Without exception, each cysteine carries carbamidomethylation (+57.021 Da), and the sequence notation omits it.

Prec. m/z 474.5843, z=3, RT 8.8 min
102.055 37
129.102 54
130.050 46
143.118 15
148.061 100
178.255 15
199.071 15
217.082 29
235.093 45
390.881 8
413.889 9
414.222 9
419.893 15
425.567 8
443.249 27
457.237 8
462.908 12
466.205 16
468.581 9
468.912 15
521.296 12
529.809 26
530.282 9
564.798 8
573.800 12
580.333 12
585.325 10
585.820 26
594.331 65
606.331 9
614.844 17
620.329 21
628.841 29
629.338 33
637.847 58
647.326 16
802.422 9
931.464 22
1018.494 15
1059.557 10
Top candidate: KKYKRQPEESE, probability 99%
Modifications: none; Chemical formula: C61H100N18O21; Theoretical neutral mass: 1420.7310 Da; Error: +0.0 ppm; Matched intensity: 67%; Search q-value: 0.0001; Protein match: Protein SON (SON, P18583); Location: 127-137; Species: Homo sapiens; Neutral mass: 1420.731 Da; Stretches of unproven order: Y3-E8
Assignments:
ion	m/z
y1	148.061
b9^2+	594.331
b10^2+	637.847
b2^2+	129.102
y1-H2O	130.050
y2	235.093
immonium E	102.055
b10-NH3^2+	629.338
y2-H2O	217.082
b10-H2O^2+	628.841
b9-NH3^2+	585.820
b8^2+	529.809
y10^2+	647.326
parent-NH3^3+	468.912
b8-NH3^2+	521.296
b9-H2O^2+	585.325
parent-H2O^3+	468.581

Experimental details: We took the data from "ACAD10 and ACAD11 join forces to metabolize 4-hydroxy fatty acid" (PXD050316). Taxon: Homo sapiens. Sample conditions: material: cell lysate affinity pull-down; extract: anti-HA pull-down. Cleaved with Glu-C. The mass spectrometer used was Orbitrap Fusion Lumos, with HCD as the fragmentation method.